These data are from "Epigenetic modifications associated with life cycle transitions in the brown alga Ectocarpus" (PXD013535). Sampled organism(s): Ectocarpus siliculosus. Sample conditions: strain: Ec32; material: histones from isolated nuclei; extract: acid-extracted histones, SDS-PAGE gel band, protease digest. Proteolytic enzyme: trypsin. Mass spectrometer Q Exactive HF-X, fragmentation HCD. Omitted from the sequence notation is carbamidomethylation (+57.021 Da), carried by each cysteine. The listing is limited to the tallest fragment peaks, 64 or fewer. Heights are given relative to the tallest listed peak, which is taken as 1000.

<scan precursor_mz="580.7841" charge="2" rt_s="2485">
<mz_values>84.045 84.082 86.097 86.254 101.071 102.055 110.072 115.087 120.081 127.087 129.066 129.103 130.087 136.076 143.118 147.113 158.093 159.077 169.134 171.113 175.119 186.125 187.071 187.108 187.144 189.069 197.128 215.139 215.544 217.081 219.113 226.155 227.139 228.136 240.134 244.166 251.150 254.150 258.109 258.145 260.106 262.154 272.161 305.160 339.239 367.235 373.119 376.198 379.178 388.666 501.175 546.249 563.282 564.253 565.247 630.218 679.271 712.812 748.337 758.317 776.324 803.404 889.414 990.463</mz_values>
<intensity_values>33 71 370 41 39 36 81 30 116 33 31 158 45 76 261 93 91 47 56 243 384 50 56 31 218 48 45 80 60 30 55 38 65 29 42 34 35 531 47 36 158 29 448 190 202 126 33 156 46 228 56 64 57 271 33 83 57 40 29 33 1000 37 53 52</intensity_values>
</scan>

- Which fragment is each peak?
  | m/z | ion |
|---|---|
| 84.045 | imm E-H2O |
| 84.082 | imm K-NH3 |
| 86.097 | imm L/I |
| 101.071 | imm Q |
| 102.055 | imm E |
| 129.103 | y1-H2O |
| 130.087 | y1-NH3 |
| 143.118 | a2 |
| 147.113 | y1 |
| 171.113 | b2 |
| 187.144 | internal LT-CO |
| 197.128 | internal LT-H2O |
| 215.139 | internal LT |
| 244.166 | a3 |
| 254.150 | b3-H2O |
| 258.109 | internal QE |
| 258.145 | y2-H2O |
| 272.161 | b3 |
| 367.235 | b4-H2O |
| 373.119 | internal PDC |
| 388.666 | y6++ |
| 501.175 | internal PDCQ |
| 630.218 | internal PDCQE |
| 679.271 | y5 |
| 758.317 | y6-H2O |
| 776.324 | y6 |
| 889.414 | y7 |
| 990.463 | y8 |

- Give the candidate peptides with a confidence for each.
  GLTIPDCQEK
Probability: 99%

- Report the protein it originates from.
  Citrate synthase (Esi_0292_0040, D8LKC6), residues 91 to 100.

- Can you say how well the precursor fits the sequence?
  Error -0.6 ppm vs. calculated m/z 580.7844.

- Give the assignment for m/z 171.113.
  Ion: b2. m/z: 171.113. Corresponds to the first 2 residues (GL), charge 1+.